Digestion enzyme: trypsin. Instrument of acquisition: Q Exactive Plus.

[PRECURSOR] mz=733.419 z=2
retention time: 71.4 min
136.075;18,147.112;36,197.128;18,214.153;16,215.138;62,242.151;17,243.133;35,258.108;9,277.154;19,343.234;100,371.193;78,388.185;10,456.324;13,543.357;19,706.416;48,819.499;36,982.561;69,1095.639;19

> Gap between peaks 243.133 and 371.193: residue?
The separation is 128.060, consistent with glutamine (Q) at residue mass 128.059.

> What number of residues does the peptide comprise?
12 residues.

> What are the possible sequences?
LEQIYLYSLPVK, 0.99

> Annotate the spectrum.
y1 147.112; y3 343.234; y4 456.324; y5 543.357; y6 706.416; y7 819.499; y8 982.561; y9 1095.639; b2 243.133; b3 371.193; a2 215.138; internal PV 197.128; internal QI-CO 214.153; internal QI 242.151; internal EQ 258.108; internal IY 277.154; Y immonium 136.075

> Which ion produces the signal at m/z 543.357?
m/z 543.357 is assigned as y5, that is, the last 5 residues (SLPVK), charge 1+.

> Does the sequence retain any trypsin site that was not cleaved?
Zero.